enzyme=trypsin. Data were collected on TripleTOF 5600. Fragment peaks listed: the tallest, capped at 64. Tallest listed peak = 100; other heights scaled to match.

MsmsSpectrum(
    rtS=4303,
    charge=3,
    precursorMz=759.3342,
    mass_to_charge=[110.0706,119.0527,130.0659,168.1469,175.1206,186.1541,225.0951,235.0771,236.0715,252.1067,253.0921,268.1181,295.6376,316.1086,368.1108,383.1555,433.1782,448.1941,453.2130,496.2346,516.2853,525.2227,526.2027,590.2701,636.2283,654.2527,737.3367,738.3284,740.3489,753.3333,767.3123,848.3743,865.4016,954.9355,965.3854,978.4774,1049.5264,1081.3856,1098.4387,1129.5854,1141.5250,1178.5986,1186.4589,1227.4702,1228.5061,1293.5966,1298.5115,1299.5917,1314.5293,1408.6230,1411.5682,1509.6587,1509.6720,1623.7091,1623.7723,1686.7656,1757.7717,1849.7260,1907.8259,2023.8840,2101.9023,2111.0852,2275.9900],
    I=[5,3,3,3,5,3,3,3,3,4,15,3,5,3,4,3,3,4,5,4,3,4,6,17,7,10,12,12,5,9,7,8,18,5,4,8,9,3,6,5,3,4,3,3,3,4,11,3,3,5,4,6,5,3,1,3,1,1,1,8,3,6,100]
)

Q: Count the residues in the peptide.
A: Number of residues: 19.

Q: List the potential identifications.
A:
1. DHDGTQLTDDEALQFHYDR [almost certain, 99%]

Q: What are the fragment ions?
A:
parent 2275.9900
y(6) 865.4016
y(4) 590.2701
b(2) 253.0921
y(5) 737.3367
b(12) 1298.5115
b(6) 654.2527
parent-H2O+++ 753.3333
y(8) 1049.5264
y(6)-NH3 848.3743
y(7) 978.4774
y(17) 2023.8840
b(6)-H2O 636.2283
y(12) 1509.6587
b(10) 1098.4387
y(11) 1408.6230
imm H 110.0706
y(4)++ 295.6376
y(1) 175.1206
y(3) 453.2130
y(16)++ 954.9355
b(9)-H2O 965.3854
y(10) 1293.5966
b(18) 2101.9023
a(2) 225.0951
b(10)-NH3 1081.3856
b(11) 1227.4702

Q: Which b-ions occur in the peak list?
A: b2, b6, b10, b11, b12 and b18.